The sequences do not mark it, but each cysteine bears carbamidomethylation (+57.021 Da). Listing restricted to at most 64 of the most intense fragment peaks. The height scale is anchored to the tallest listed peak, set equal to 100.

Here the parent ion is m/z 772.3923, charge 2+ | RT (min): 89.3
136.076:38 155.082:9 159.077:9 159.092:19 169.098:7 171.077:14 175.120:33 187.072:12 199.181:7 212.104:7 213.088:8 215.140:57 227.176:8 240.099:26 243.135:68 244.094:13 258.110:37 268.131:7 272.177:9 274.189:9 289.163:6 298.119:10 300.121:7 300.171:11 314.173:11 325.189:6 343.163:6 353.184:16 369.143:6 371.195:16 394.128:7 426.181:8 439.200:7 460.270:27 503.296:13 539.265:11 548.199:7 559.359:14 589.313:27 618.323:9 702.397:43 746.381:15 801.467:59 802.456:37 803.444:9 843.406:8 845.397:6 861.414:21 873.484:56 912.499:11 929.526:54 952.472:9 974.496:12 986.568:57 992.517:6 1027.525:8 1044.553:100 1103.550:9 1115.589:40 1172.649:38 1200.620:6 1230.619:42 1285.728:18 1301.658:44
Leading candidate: LEADAN(+0.98)QVLEWVR (confidence 0.99)
Mods: deamidation on N6
Theoretical neutral mass: 1542.7678 Da
Explained intensity: 55%
Cleavages seen: 11 of 12
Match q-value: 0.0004
Source protein: Carbohydrate sulfotransferase 14 (CHST14, Q8NCH0)
Location: 302-314
Protein's organism: Homo sapiens
Order not shown by the fragments: L1-E2
Annotated peaks: {"internal AD-CO": 159.077, "imm W": 159.092, "y1": 175.120, "internal AD": 187.072, "a2": 215.140, "b2": 243.135, "internal N(+0.98)Q": 244.094, "internal ADA": 258.110, "y2": 274.189, "b3": 314.173, "internal N(+0.98)QV": 343.163, "y3": 460.270, "y4": 589.313, "y5": 702.397, "y6": 801.467, "y7-NH3": 912.499, "y7": 929.526, "y8-NH3": 1027.525, "y8": 1044.553, "y9": 1115.589, "y10": 1230.619, "y11": 1301.658}

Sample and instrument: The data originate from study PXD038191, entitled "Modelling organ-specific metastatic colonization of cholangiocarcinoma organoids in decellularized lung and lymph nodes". Taxonomy: Homo sapiens. Experimental condition: material: decellularized lung tissue. Protease for the digest: trypsin. Spectra were acquired by HCD fragmentation; the instrument was Orbitrap Fusion Lumos.